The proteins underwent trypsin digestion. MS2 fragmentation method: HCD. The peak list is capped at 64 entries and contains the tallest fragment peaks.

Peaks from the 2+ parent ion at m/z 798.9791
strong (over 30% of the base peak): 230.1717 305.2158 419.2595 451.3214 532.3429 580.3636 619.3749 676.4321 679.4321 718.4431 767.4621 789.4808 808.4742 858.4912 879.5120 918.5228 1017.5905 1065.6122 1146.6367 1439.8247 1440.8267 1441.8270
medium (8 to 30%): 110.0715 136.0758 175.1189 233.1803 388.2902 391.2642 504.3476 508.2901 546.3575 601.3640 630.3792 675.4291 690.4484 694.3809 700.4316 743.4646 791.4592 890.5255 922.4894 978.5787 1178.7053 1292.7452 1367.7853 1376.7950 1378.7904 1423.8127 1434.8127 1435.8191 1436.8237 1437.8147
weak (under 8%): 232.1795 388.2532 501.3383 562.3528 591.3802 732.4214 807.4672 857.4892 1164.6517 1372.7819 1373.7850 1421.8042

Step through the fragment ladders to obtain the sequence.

In neutral form, the 2+ precursor at m/z 798.9791 has a mass of 1595.944 Da.

The y series is read from the C-terminus and starts from water plus a proton (19.018):
y1 451.3214: +432.3036 = K(+304.21)
y2 580.3636: +129.0422 = E
y3 679.4321: +99.0685 = V
y4 808.4742: +129.0421 = E
y5 879.5120: +71.0378 = A
y6 978.5787: +99.0667 = V
y7 1065.6122: +87.0335 = S
y8 1178.7053: +113.0931 = L/I
Interval from the last y ion to the full peptide (MH+): 418.25 = N with the terminal +304.21

We read the b series from the N-terminus, starting from a proton (1.007):
b1 419.2595: +418.2522 = N with the terminal +304.21
b2 532.3429: +113.0834 = L/I
b3 619.3749: +87.0320 = S
b4 718.4431: +99.0682 = V
b5 789.4808: +71.0377 = A
b6 918.5228: +129.0420 = E
b7 1017.5905: +99.0677 = V
b8 1146.6367: +129.0462 = E
The last b ion falls 432.30 short of MH+ minus water, which corresponds to K(+304.21)

The matched peptide is [+304.2071]-NISVAEVEK[+304.2071], calculated mass 1595.938 Da. Note that the steps do not separate L from I.

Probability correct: 0.99
Matched peaks: 451.3214 y1, 580.3636 y2, 679.4321 y3, 808.4742 y4, 879.5120 y5, 978.5787 y6, 1065.6122 y7, 1178.7053 y8, 419.2595 b1, 532.3429 b2, 619.3749 b3, 718.4431 b4, 789.4808 b5, 918.5228 b6, 1017.5905 b7, 1146.6367 b8, 562.3528 y2-H2O, 601.3640 b3-H2O, 700.4316 b4-H2O, 391.2642 a1, 504.3476 a2, 591.3802 a3, 690.4484 a4, 890.5255 a6, 305.2158 cleaved tag